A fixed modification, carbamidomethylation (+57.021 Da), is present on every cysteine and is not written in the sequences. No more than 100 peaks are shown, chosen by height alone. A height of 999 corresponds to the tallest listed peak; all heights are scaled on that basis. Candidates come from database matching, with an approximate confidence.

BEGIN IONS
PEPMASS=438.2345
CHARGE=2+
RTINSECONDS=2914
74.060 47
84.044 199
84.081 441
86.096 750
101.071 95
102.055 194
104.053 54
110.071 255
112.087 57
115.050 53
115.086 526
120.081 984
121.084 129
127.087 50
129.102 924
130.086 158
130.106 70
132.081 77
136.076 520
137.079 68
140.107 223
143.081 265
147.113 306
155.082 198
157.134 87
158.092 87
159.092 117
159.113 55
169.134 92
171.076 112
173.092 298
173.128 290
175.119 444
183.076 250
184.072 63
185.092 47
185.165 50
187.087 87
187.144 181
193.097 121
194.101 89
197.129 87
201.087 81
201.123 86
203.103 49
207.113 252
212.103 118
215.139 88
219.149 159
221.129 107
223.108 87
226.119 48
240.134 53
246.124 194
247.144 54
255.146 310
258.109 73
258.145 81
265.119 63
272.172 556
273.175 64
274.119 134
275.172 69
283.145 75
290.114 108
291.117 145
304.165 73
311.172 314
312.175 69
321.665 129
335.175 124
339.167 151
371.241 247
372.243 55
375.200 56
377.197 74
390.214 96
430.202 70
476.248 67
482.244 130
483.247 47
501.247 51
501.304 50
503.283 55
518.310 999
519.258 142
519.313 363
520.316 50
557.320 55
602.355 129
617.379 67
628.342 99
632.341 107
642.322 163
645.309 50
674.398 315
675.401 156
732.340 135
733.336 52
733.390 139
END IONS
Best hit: AATLEGWK
Posterior probability: 99%
Modifications: none
Molecular formula: C40H62N10O12
Precursor error: -0.5 ppm
Matched intensity: 27%
Bond coverage: 5 of 7
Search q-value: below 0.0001
Protein's organism: Homo sapiens
Stretches of unproven order: G6-W7
Explained peaks: 129.102 y1-H2O, 86.096 L/I immonium, 115.086 a2, 84.081 K-NH3 immonium, 147.113 y1, 143.081 b2, 84.044 E-H2O immonium, 102.055 E immonium, 130.086 y1-NH3, 519.258 y4, 733.390 y6, 159.092 W immonium, 632.341 y5, 390.214 y3, 130.106 y1-H2O isotope, 501.247 y4-H2O, 226.119 b3-H2O, 74.060 T immonium
Another precursor seems to contribute: EAGVFVPR/2 at m/z 437.74, with 175.119 y1, 201.087 b2, 258.109 b3, 272.172 y2, 371.241 y3, 518.310 y4, 617.379 y5, 674.398 y6

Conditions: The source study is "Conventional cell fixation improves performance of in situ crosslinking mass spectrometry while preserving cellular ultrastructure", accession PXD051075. Organisms in this study: Escherichia coli and Homo sapiens. Experimental condition: strain: A549; material: cells; treatment: no fixation; dose: 1 mM labeling reagent; time: 30 min labeling; medium: Ham's F-12K with 10% FBS. Enzyme: trypsin. How were the spectra acquired? On Orbitrap Eclipse, using HCD.